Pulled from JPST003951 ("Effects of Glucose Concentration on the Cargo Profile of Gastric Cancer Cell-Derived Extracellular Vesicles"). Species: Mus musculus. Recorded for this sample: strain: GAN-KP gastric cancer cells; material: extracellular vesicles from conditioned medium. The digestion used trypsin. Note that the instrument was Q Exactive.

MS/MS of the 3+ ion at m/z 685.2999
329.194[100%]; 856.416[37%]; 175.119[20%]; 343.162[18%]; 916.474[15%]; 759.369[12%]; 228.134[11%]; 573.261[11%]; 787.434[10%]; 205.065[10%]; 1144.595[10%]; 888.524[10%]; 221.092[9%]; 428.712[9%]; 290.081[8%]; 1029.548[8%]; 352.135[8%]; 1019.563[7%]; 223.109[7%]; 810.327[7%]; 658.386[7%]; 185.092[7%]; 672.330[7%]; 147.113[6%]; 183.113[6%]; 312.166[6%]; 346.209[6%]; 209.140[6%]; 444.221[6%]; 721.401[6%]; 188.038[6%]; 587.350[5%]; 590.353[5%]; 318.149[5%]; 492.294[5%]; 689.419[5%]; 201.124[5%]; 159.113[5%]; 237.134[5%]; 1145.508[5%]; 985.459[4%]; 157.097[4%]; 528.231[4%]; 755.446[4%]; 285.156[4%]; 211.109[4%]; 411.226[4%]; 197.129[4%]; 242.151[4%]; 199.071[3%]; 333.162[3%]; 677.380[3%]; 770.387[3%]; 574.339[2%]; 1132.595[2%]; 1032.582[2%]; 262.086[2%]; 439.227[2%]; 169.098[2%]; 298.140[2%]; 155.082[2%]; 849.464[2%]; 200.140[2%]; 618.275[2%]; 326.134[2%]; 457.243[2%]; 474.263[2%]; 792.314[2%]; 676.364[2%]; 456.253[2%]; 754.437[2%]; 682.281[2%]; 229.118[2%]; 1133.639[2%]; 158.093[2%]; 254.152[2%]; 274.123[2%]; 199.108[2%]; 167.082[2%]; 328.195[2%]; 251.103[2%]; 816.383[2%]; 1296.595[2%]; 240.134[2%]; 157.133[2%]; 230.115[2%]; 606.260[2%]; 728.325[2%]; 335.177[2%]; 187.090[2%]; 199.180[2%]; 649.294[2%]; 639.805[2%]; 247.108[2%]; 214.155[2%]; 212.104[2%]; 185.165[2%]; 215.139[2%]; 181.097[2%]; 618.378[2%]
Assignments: 175.119: y1; 329.194: y3; 444.221: y4; 573.261: y5; 672.330: y6; 759.369: y7; 856.416: y8; 428.712: y8^2+; 985.459: y9; 205.065: b2; 318.149: b3; 810.327: b8; 158.093: y1-NH3; 312.166: y3-NH3; 649.294: y12-H2O^2+; 254.152: b3-CH4SO; 618.275: b6-CH4SO; 792.314: b8-H2O; 155.082: int PG; 157.097: int PS-CO; 167.082: int PS-H2O; 185.092: int PS; 201.124: int VE-CO; 211.109: int VE-H2O; 228.134: int GAV; 229.118: int VE; 262.086: int C(cam)E-CO; 274.123: int LC(cam); 290.081: int C(cam)E; 528.231: int PSVED
Proposed peptide: GM(ox)LC(cam)GFGAVC(cam)EPSVEDPGR
Confidence: secure
Competing matches: none close
Elemental formula: C84H132N24O30S3; Theoretical neutral mass: 2052.8703 Da; Share of listed intensity explained: 51%; Bonds covered: 11 of 18; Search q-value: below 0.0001; Protein match: Agrin (Agrn, A2ASQ1); Residues: 69-87; Taxon: Mus musculus; Neutral mass: 2052.878 Da; Order taken from the database: G1-M2, C4-A8, V9-C10, P17-G18